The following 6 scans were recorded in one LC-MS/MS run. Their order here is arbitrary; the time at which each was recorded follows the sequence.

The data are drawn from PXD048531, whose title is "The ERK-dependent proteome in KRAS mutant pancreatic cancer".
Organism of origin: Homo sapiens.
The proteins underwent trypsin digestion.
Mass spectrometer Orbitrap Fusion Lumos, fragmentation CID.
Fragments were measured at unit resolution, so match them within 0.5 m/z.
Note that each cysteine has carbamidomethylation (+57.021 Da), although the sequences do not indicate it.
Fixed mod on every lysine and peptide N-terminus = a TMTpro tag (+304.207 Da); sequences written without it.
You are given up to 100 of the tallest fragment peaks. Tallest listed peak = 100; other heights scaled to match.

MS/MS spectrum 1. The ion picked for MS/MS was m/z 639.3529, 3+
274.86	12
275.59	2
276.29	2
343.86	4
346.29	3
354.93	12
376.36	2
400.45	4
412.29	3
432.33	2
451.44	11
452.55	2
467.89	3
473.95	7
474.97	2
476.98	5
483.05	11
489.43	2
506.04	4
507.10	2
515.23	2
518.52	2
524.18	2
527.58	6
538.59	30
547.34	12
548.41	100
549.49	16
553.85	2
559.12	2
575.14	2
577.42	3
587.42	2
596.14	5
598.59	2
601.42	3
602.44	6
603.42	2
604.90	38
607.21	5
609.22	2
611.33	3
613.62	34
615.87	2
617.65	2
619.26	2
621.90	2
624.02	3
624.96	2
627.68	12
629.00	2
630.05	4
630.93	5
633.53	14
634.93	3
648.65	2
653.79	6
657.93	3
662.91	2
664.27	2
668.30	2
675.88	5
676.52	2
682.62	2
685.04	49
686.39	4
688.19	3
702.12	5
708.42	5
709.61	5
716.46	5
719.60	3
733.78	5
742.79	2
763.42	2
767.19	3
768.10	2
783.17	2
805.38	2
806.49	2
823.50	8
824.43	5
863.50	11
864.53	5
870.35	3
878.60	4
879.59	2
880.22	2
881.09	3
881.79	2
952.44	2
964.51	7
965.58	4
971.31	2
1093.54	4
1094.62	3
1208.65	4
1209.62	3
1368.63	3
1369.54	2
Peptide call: ALINFTEDCPK [99%]
Matched peaks:
451.44	y_1
548.41	y_2
274.86	y_2 2+
708.42	y_3
354.93	y_3 2+
823.50	y_4
952.44	y_5
476.98	y_5 2+
657.93	y_8 2+
376.36	b_1
602.44	b_3
716.46	b_4
863.50	b_5
964.51	b_6
483.05	b_6 2+
1093.54	b_7
547.34	b_7 2+
1208.65	b_8
604.90	b_8 2+
1368.63	b_9
685.04	b_9 2+
538.59	b_7-H2O 2+
633.53	parent-H2O 3+
452.55	y_1 isotope
549.49	y_2 isotope
603.42	b_3 isotope
824.43	y_4 isotope
864.53	b_5 isotope
965.58	b_6 isotope
1094.62	b_7 isotope
1209.62	b_8 isotope
1369.54	b_9 isotope
tR = 83.4 min

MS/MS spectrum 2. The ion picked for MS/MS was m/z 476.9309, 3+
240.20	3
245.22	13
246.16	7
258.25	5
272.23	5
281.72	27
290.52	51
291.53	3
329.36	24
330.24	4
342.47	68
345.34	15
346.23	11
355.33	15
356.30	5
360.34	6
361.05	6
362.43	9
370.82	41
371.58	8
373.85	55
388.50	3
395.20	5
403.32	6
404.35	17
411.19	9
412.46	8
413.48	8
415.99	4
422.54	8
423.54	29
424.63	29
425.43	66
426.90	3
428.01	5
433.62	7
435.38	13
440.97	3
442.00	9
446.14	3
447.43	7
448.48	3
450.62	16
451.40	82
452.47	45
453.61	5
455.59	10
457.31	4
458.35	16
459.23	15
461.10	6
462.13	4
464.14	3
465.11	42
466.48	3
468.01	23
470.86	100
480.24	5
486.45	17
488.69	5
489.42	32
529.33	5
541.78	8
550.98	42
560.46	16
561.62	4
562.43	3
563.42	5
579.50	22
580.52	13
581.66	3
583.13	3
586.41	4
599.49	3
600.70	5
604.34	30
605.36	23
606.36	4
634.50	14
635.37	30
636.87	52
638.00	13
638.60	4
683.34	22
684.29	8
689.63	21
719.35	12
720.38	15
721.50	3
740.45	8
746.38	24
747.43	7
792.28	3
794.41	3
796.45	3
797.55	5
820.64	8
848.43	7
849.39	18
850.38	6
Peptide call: ALAEGPGAEGPR [99%]
Matched peaks:
272.23	y_2
329.36	y_3
458.35	y_4
529.33	y_5
586.41	y_6
683.34	y_7
342.47	y_7 2+
740.45	y_8
370.82	y_8 2+
435.38	y_9 2+
470.86	y_10 2+
489.42	b_2
560.46	b_3
689.63	b_4
746.38	b_5
422.54	b_6 2+
486.45	b_8 2+
550.98	b_9 2+
579.50	b_10 2+
442.00	b_7-H2O 2+
561.62	b_3 isotope
684.29	y_7 isotope
747.43	b_5 isotope
tR = 34.8 min

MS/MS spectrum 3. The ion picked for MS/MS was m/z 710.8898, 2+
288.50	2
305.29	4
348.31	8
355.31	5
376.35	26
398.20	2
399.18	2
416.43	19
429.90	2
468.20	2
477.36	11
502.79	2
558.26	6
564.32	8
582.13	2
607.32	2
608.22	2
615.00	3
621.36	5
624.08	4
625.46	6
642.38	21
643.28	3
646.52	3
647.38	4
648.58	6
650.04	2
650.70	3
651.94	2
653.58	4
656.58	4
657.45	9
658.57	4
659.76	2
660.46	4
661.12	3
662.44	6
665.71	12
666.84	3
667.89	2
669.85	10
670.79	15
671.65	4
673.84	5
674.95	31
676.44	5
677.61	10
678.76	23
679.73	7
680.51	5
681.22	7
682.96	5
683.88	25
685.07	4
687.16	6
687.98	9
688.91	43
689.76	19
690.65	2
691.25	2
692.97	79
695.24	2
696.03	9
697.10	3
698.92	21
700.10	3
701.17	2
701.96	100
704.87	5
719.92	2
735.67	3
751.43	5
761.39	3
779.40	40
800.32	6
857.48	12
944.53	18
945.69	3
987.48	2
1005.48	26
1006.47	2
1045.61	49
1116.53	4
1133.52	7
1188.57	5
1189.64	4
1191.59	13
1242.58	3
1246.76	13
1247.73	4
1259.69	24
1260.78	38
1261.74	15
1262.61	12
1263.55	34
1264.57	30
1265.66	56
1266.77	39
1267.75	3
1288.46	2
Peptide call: ATSGGTPEQIR [99%]
Matched peaks:
416.43	y_3
642.38	y_5
857.48	y_8
944.53	y_9
1045.61	y_10
376.35	b_1
477.36	b_2
564.32	b_3
621.36	b_4
779.40	b_6
1005.48	b_8
1246.76	b_10
625.46	y_5-NH3
660.46	b_5-H2O
761.39	b_6-H2O
1116.53	b_9-NH3
348.31	a_1
701.96	parent-H2O 2+
643.28	y_5 isotope
945.69	y_9 isotope
1006.47	b_8 isotope
1247.73	b_10 isotope
tR = 22.4 min

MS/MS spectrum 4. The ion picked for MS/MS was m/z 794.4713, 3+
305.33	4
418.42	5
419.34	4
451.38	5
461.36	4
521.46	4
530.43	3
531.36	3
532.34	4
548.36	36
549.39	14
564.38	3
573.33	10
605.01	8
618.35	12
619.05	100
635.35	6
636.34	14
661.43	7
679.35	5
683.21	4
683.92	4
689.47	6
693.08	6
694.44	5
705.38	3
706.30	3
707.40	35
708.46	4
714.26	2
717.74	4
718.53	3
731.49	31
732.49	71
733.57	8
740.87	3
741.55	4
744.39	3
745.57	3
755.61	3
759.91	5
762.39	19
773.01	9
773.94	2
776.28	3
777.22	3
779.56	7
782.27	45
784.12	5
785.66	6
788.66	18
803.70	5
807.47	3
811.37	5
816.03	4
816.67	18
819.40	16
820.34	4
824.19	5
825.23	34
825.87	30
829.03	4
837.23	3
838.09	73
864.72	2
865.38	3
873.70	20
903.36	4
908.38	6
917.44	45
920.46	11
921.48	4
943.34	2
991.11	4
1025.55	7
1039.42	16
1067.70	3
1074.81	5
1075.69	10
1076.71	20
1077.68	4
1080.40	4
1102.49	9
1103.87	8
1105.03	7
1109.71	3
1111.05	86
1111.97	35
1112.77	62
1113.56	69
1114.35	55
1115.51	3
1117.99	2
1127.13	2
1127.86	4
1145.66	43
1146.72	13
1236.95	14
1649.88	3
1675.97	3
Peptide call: PFSAPKPQTSPSPK [99%]
Matched peaks:
451.38	y_1
548.36	y_2
635.35	y_3
732.49	y_4
819.40	y_5
920.46	y_6
1145.66	y_8
573.33	y_8 2+
838.09	y_10 2+
873.70	y_11 2+
636.34	b_3
707.40	b_4
1236.95	b_6
619.05	b_6 2+
731.49	b_8 2+
782.27	b_9 2+
1649.88	b_10
825.23	b_10 2+
689.47	b_4-H2O
773.01	b_9-H2O 2+
816.67	b_10-H2O 2+
618.35	b_3-H2O or y_3-NH3
917.44	b_12 2+ or y_12 2+
788.66	parent-H2O 3+
708.46	b_4 isotope
733.57	y_4 isotope
820.34	y_5 isotope
921.48	y_6 isotope
1146.72	y_8 isotope
tR = 56.8 min

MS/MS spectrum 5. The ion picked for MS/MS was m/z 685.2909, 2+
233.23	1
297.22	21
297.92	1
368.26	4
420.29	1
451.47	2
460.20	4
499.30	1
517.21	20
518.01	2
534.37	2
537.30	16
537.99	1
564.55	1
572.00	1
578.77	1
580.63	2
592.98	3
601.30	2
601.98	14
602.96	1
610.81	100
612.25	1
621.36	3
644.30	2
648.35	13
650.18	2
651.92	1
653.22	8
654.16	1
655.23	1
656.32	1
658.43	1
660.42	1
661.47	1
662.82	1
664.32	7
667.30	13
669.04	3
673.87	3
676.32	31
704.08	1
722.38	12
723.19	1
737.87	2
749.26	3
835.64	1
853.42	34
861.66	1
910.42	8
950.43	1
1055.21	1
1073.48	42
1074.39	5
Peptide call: DNSTMGYM[Oxidation]M [85%] / DNSTMGYMM[Oxidation] [10%]
These differ only in where the modification sits.
Matched peaks, assuming the first:
297.22	y_2
460.20	y_3
517.21	y_4
648.35	y_5
749.26	y_6
534.37	b_2
621.36	b_3
722.38	b_4
853.42	b_5
910.42	b_6
1073.48	b_7
676.32	parent-H2O 2+
723.19	b_4 isotope
1074.39	b_7 isotope
tR = 58.5 min

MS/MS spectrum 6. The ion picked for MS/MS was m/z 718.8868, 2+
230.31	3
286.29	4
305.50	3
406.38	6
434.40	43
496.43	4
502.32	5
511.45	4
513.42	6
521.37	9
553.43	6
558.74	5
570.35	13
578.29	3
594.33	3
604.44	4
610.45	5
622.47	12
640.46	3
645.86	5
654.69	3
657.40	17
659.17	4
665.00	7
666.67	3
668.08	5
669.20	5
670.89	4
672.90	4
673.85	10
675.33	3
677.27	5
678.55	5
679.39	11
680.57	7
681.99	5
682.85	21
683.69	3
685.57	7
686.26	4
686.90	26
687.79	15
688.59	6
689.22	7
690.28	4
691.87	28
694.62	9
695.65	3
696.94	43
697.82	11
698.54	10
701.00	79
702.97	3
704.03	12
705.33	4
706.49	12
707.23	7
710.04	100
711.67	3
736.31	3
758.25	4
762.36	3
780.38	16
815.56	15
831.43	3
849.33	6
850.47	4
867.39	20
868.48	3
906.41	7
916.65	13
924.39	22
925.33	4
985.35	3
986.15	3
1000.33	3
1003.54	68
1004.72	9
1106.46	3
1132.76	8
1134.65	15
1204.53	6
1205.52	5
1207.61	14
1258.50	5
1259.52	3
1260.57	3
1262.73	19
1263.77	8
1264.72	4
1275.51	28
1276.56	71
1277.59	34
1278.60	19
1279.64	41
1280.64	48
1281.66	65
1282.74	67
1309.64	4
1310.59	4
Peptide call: ESTGTSGPLQR [99%]
Matched peaks:
513.42	y_4
570.35	y_5
657.40	y_6
815.56	y_8
916.65	y_9
1003.54	y_10
434.40	b_1
521.37	b_2
622.47	b_3
679.39	b_4
780.38	b_5
867.39	b_6
924.39	b_7
1134.65	b_9
1262.73	b_10
553.43	y_5-NH3
640.46	y_6-NH3
604.44	b_3-H2O
762.36	b_5-H2O
906.41	b_7-H2O
406.38	a_1
594.33	a_3
710.04	parent-H2O 2+
868.48	b_6 isotope
925.33	b_7 isotope
1004.72	y_10 isotope
1263.77	b_10 isotope
tR = 22.4 min